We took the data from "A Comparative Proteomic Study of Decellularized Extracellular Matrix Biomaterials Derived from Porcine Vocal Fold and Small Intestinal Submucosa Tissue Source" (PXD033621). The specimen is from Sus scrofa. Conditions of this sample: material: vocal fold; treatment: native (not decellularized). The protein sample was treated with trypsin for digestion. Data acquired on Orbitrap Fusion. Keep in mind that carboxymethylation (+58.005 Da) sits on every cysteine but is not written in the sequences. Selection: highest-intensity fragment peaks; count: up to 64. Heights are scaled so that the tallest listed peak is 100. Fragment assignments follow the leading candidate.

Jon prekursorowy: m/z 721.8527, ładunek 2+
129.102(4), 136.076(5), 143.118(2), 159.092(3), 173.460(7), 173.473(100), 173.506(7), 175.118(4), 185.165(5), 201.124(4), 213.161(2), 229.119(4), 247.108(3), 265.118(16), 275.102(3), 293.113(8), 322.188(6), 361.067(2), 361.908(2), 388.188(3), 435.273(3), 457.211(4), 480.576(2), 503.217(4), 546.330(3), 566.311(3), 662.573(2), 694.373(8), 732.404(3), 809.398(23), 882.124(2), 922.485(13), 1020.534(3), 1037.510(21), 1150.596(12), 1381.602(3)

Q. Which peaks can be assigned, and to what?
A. 175.118 is y1, 322.188 is y2, 435.273 is y3, 566.311 is y4, 694.373 is y5, 809.398 is y6, 922.485 is y7, 1037.510 is y8, 1150.596 is y9, 293.113 is b2, 275.102 is b2-H2O, 388.188 is b3-H2O, 503.217 is b4-H2O, 265.118 is a2, 201.124 is int(LD-CO), 229.119 is int(LD), 136.076 is immonium Y

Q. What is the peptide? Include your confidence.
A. EYLDIDQMIFR (0.99)

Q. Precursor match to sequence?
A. Against the calculated m/z of 721.8529, the error is -0.2 ppm.

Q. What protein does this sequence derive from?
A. Amine oxidase (A0A480YBM4), residues 227 to 237; it is shared, with other genes numbering 24.